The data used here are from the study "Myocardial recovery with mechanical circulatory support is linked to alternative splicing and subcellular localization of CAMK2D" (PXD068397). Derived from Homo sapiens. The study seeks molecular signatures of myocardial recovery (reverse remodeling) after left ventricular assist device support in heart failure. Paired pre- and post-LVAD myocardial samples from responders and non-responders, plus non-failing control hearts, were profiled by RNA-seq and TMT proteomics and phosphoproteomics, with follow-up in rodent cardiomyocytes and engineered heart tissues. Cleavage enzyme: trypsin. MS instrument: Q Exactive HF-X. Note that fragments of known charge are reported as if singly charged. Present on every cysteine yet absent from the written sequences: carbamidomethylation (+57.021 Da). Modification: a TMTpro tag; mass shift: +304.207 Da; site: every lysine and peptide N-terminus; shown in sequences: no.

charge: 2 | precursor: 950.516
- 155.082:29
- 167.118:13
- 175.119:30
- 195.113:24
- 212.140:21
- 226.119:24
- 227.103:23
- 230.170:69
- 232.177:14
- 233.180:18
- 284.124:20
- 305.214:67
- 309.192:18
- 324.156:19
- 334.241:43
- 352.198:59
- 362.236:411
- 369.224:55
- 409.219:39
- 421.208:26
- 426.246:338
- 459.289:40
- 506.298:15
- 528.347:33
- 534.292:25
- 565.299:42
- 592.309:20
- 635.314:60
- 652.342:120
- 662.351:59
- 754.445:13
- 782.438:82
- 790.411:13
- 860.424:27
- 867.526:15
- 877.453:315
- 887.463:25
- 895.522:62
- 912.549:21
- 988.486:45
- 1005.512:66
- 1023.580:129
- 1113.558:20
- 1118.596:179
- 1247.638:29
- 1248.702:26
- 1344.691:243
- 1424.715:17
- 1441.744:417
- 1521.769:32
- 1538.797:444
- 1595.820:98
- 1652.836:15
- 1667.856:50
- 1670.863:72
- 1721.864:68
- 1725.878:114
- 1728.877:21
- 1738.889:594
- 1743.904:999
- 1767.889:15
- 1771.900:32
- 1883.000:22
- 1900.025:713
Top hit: GPPPELQPQPEGPPR
Conf.: very high, 99%
Molecular formula: C79[13C]7H135N21[15N]2O25; Matched intensity: 65%; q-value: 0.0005; Organism: Homo sapiens; Neutral mass: 1899.017 Da
Assignments: 175.12 is y1, 369.22 is y3, 426.25 is y4, 652.34 is y6, 877.45 is y8, 1005.51 is y9, 1118.60 is y10, 1247.64 is y11, 1344.69 is y12, 1441.74 is y13, 1538.80 is y14, 362.24 is b1, 459.29 is b2, 782.44 is b5, 895.52 is b6, 1023.58 is b7, 1248.70 is b9, 352.20 is y3-17, 409.22 is y4-17, 635.31 is y6-17, 860.42 is y8-17, 988.49 is y9-17, 1424.72 is y13-17, 1521.77 is y14-17, 334.24 is a1, 528.35 is a3, 754.45 is a5, 867.53 is a6, 1900.03 is p, 155.08 is internal GP, 167.12 is internal PP-28, 195.11 is internal PP, 226.12 is internal QP, 227.10 is internal PE, 284.12 is internal PEG, 324.16 is internal PPE, 421.21 is internal PPPE, 534.29 is internal PPPEL, 565.30 is internal PPELQ, 662.35 is internal PPPELQ, 305.21 is tag ion